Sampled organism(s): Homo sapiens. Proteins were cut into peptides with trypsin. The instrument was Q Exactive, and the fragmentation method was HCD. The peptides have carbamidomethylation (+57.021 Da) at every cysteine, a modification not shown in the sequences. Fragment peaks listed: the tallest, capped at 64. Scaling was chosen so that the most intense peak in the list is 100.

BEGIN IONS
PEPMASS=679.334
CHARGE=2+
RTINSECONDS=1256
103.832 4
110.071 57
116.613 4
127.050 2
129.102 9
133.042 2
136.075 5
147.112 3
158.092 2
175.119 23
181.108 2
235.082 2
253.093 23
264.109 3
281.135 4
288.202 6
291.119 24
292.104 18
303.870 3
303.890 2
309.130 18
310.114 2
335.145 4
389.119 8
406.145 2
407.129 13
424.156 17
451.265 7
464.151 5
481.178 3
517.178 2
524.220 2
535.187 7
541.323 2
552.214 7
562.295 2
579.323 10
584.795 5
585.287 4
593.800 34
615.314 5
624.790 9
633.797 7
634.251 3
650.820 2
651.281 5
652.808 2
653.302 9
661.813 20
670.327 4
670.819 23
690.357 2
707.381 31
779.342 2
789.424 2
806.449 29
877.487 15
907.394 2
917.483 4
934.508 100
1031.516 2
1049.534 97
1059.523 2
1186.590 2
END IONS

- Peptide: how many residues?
  Peptide length = 12 residues.

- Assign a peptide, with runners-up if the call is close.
  GNHDGAVQQYIR - 99%

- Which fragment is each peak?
  934.508 (y8); 1049.534 (y9); 110.071 (H immonium); 593.800 (y10++); 707.381 (y5); 806.449 (y6); 291.119 (b3-H2O); 175.119 (y1); 670.819 (p-NH3++); 253.093 (internal HD); 292.104 (b3-NH3); 309.130 (b3); 424.156 (b4); 877.487 (y7); 407.129 (b4-NH3); 579.323 (y4); 451.265 (y3); 535.187 (b6-NH3); 552.214 (b6); 288.202 (y2); 136.075 (Y immonium); 464.151 (b5-NH3); 584.795 (y10-H2O++); 651.281 (b7); 917.483 (y8-NH3); 281.135 (a3); 670.327 (p-H2O++); 585.287 (y10-NH3++); 634.251 (b7-NH3); 481.178 (b5); 1031.516 (y9-H2O); 562.295 (y4-NH3); 1186.590 (y10); 789.424 (y6-NH3); 524.220 (a6); 406.145 (b4-H2O); 779.342 (b8); 907.394 (b9); 310.114 (internal HDG); 650.820 (y11++); 158.092 (y1-NH3); 690.357 (y5-NH3)

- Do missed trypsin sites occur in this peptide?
  None present.

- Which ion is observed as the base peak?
  Identity of m/z 934.508: y8 - the last 8 residues (GAVQQYIR), charge 1+.

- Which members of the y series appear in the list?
  y1, y2, y3, y4, y5, y6, y7, y8, y9, y10 and y11.

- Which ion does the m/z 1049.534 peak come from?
  Ion y9 is the peak at m/z 1049.534: the last 9 residues (DGAVQQYIR), charge 1+.